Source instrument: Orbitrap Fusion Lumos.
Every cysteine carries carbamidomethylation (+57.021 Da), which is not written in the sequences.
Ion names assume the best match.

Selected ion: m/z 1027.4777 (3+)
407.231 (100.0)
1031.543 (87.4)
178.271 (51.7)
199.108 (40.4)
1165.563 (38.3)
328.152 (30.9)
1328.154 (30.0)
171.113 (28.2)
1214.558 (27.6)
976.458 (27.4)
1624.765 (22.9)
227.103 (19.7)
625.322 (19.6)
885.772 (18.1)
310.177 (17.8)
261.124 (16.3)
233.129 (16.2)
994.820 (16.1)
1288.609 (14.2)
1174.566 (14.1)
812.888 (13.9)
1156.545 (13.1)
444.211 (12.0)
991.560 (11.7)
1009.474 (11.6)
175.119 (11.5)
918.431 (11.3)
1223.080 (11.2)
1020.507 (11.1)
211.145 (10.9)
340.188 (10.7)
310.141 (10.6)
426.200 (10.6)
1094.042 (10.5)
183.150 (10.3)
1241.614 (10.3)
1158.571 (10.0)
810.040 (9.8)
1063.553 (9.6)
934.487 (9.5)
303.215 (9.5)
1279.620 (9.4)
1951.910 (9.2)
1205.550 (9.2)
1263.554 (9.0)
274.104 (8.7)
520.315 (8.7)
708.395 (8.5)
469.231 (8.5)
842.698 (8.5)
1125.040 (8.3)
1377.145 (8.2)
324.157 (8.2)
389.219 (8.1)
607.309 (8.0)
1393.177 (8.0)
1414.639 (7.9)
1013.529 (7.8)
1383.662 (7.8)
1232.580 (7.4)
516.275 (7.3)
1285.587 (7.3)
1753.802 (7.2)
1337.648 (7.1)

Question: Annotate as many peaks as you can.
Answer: 310.177 -> y2 +YK | 407.231 -> y3 +P | 520.315 -> y4 +L | 708.395 -> y6 +TS | 934.487 -> y8 +PE | 1031.543 -> y9 +P | 516.275 -> y9++ | 1377.145 -> y23++ | 918.431 -> y23+++ | 199.108 -> b2 +TP | 328.152 -> b3 +E | 389.219 -> y3-H2O | 1013.529 -> y9-H2O | 1020.507 -> y18-H3PO4++ | 1094.042 -> y19-H3PO4++ | 1158.571 -> y20-H3PO4++ | 1223.080 -> y21-H3PO4++ | 1263.554 -> y21-NH3++ | 1279.620 -> y22-H3PO4++ | 1328.154 -> y23-H3PO4++ | 310.141 -> b3-H2O | 1951.910 -> b17-H3PO4 | 976.458 -> b17-H3PO4++ | 1288.609 -> b23-H3PO4++ | 171.113 -> a2 | 994.820 -> precursor-H3PO4+++ | 183.150 -> internal PL-CO | 211.145 -> internal PL | 227.103 -> internal PE | 233.129 -> internal PY-CO | 261.124 -> internal PY | 324.157 -> internal PEP | 340.188 -> internal EPL | 469.231 -> internal EPLE | 625.322 -> internal PPETSL

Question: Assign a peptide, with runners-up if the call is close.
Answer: TPEPLEEFPKREDQEGS[Phospho]PPETSLPYK [0.99]